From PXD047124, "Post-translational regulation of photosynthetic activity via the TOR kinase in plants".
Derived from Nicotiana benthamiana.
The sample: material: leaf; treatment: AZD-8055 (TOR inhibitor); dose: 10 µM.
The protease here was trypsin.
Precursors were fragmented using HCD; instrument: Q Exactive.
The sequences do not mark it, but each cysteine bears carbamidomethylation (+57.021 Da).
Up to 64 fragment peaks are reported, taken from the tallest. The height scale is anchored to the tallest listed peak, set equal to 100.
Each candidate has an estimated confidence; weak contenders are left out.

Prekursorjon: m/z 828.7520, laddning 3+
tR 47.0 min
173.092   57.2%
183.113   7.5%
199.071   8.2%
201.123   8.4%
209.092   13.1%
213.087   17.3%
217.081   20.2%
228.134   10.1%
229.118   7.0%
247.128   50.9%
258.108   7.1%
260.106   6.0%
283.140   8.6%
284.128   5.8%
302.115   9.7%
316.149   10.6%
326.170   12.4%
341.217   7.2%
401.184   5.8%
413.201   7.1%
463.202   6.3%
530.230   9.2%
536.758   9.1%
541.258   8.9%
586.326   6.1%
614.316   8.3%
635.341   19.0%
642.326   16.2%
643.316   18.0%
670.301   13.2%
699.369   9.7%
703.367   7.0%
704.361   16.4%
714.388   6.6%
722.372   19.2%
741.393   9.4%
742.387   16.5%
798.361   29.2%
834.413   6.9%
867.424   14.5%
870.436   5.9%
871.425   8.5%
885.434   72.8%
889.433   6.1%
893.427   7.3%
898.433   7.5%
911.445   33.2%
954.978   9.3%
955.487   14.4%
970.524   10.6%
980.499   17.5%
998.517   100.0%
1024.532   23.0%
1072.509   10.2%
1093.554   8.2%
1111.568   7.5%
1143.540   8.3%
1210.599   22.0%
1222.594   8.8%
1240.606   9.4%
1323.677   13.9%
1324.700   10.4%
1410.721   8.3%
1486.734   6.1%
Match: KYETLSYLPDLSQEQLLSEVE
Confidence: 99%
Molecular formula: C111H174N24O40 | Calculated monoisotopic mass: 2483.2319 Da | Precursor mass error: +0.9 ppm | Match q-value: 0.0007 | Measured neutral mass: 2483.234 Da | Specificity: one end was not made by the enzyme | Residues whose order the peaks leave open: K1-L5, P9-D10, Q13-E14, S18-E19, V20-E21
Peak annotations:
173.092   57.2% <?>
183.113   7.5% <internal LS-H2O>
199.071   8.2% <internal SE-H2O>
201.123   8.4% <internal LS>
209.092   13.1% <?>
213.087   17.3% <internal PD>
217.081   20.2% <internal SE>
228.134   10.1% <?>
229.118   7.0% <y2-H2O>
247.128   50.9% <y2>
258.108   7.1% <internal QE>
260.106   6.0% <?>
283.140   8.6% <?>
284.128   5.8% <?>
302.115   9.7% <?>
316.149   10.6% <internal DLS>
326.170   12.4% <internal LPD>
341.217   7.2% <?>
401.184   5.8% <?>
413.201   7.1% <internal PDLS>
463.202   6.3% <y4>
530.230   9.2% <?>
536.758   9.1% <?>
541.258   8.9% <internal PDLSQ>
586.326   6.1% <?>
614.316   8.3% <?>
635.341   19.0% <b5>
642.326   16.2% <?>
643.316   18.0% <?>
670.301   13.2% <internal PDLSQE>
699.369   9.7% <?>
703.367   7.0% <?>
704.361   16.4% <b6-H2O>
714.388   6.6% <?>
722.372   19.2% <b6>
741.393   9.4% <?>
742.387   16.5% <?>
798.361   29.2% <?>
834.413   6.9% <b14²⁺>
867.424   14.5% <b7-H2O>
870.436   5.9% <?>
871.425   8.5% <?>
885.434   72.8% <b7>
889.433   6.1% <b15-H2O²⁺>
893.427   7.3% <?>
898.433   7.5% <b15²⁺>
911.445   33.2% <?>
954.978   9.3% <b16²⁺>
955.487   14.4% <b16²⁺ iso1>
970.524   10.6% <a8>
980.499   17.5% <b8-H2O>
998.517   100.0% <b8>
1024.532   23.0% <?>
1072.509   10.2% <?>
1093.554   8.2% <?>
1111.568   7.5% <?>
1143.540   8.3% <y10-H2O>
1210.599   22.0% <b10>
1222.594   8.8% <?>
1240.606   9.4% <?>
1323.677   13.9% <b11>
1324.700   10.4% <?>
1410.721   8.3% <b12>
1486.734   6.1% <y13>